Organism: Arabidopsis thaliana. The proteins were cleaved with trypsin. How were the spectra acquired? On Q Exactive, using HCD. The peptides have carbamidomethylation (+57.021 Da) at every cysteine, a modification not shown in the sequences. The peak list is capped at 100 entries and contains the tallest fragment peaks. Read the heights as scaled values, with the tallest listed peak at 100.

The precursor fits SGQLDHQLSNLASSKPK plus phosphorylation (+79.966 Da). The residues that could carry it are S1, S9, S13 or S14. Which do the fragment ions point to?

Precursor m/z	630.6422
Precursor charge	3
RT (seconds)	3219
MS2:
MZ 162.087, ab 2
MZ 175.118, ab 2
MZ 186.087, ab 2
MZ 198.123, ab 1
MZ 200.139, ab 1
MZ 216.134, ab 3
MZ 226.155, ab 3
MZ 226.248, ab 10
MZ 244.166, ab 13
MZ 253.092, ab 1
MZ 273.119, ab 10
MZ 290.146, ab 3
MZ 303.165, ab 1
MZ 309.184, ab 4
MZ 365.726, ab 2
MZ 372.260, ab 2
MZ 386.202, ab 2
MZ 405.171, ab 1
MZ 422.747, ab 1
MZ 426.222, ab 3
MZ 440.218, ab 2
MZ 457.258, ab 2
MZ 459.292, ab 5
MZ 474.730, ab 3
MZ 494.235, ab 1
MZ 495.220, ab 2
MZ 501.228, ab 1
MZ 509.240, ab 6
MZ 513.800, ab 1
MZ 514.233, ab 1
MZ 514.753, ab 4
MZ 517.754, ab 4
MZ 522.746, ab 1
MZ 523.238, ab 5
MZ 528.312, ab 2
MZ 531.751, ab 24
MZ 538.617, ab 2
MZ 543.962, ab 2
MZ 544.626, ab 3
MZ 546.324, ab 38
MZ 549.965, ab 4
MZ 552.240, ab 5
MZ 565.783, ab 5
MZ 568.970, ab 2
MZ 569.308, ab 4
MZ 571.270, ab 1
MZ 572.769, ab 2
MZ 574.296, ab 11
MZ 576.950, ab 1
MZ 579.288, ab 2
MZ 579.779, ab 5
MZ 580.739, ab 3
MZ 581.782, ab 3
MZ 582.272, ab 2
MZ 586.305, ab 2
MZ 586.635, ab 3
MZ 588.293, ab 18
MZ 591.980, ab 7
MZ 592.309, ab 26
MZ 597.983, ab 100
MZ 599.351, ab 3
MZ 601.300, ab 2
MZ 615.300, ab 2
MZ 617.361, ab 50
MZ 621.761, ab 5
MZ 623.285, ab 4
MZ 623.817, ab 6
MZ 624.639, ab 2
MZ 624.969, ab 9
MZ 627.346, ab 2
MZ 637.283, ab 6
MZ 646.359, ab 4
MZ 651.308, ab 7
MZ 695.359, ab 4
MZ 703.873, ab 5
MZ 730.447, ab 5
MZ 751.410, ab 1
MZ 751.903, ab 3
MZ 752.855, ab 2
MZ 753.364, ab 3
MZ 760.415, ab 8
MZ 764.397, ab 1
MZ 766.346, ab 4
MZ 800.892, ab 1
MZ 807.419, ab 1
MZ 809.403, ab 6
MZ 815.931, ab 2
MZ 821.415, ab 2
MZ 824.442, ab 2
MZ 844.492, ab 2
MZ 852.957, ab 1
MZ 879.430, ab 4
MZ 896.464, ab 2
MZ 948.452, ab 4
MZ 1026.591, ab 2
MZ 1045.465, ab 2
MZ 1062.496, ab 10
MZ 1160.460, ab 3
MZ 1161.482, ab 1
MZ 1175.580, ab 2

The modified site is S9, giving SGQLDHQLS[+79.9663]NLASSKPK. The assignment to S9 agrees with y5+ at 546.324, y6+ at 617.361 and b11++ at 637.283, while the assignment to S13 does not. Supporting ion data: y5+ at 546.324, y6+ at 617.361 and b11++ at 637.283. Fit: S9, not S14. b3+ at 273.119, y14++ at 809.403 and b8+ at 879.430 will fit S9 but will not fit S1.

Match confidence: confident, 99%
Fragment annotation: 186.087 = internal GQ, 198.123 = internal SK-H2O, 216.134 = internal SK, 226.155 = y2-H2O+, 244.166 = y2+, 253.092 = internal DH, 273.119 = b3+, 303.165 = internal SSK, 309.184 = y6++, 365.726 = y7++, 372.260 = y3+, 386.202 = b4+, 422.747 = y8++, 440.218 = b8++, 457.258 = y9-H3PO4++, 459.292 = y4+, 474.730 = b9-H3PO4++, 494.235 = internal QLDH, 501.228 = b5+, 513.800 = y10-H3PO4++, 528.312 = y5-H2O+, 531.751 = b10-H3PO4++, 546.324 = y5+, 580.739 = b10++, 588.293 = b11-H3PO4++, 597.983 = parent-H3PO4+++, 599.351 = y6-H2O+, 617.361 = y6+, 623.817 = b12-H3PO4++, 624.639 = parent-H2O+++, 624.969 = parent-NH3+++, 637.283 = b11++, 646.359 = y12-H3PO4++, 703.873 = y13-H3PO4++, 730.447 = y7+, 752.855 = y13++, 760.415 = y14-H3PO4++, 766.346 = b7+, 800.892 = y14-NH3++, 809.403 = y14++, 824.442 = y15-H3PO4++, 844.492 = y8+, 852.957 = y16-H3PO4++, 879.430 = b8+, 948.452 = b9-H3PO4+, 1026.591 = y10-H3PO4+, 1062.496 = b10-H3PO4+, 1175.580 = b11-H3PO4+